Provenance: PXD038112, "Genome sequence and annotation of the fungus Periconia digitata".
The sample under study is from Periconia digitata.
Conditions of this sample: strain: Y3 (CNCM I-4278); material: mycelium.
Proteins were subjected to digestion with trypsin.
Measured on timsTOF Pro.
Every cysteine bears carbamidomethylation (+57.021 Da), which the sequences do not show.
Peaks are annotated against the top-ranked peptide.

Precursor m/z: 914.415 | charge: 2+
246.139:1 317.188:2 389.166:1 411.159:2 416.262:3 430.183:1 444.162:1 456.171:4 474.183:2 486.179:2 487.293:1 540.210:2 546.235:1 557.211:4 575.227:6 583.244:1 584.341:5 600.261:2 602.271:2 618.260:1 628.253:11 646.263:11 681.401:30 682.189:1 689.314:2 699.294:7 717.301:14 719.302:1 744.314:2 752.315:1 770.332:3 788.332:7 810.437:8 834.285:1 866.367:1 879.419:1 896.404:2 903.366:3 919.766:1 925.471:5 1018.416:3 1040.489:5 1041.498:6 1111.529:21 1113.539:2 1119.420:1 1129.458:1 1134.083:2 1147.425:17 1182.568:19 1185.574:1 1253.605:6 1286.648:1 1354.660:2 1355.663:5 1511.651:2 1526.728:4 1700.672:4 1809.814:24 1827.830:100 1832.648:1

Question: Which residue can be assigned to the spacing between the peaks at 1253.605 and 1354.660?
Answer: Difference 101.055, in line with threonine (T) (residue mass 101.048).

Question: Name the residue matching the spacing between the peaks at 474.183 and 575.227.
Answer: Measured gap 101.044 versus residue mass 101.048: a match to threonine (T).

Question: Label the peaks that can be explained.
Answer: [(317.188, "y(3)"), (389.166, "int. DTAT"), (416.262, "y(4)"), (456.171, "b(5)-H2O"), (474.183, "b(5)"), (487.293, "y(5)"), (557.211, "b(6)-H2O"), (575.227, "b(6)"), (584.341, "y(6)"), (628.253, "b(7)-H2O"), (646.263, "b(7)"), (681.401, "y(7)"), (699.294, "b(8)-H2O"), (717.301, "b(8)"), (770.332, "b(9)-H2O"), (788.332, "b(9)"), (810.437, "y(8)"), (903.366, "b(10)"), (925.471, "y(9)"), (1018.416, "b(11)"), (1040.489, "y(10)"), (1041.498, "y(10) 13C"), (1111.529, "y(11)"), (1147.425, "b(12)"), (1182.568, "y(12)"), (1253.605, "y(13)"), (1354.660, "y(14)"), (1511.651, "b(16)"), (1526.728, "y(16)"), (1827.830, "p")]

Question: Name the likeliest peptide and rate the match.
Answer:
  ADDTATAAADDEPPAVAAR | 99%

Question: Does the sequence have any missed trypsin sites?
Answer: None present.

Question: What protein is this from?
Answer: Chitin-binding type-1 domain-containing protein (PDIGIT_LOCUS8953, A0A9W4UH58), residues 128 to 146.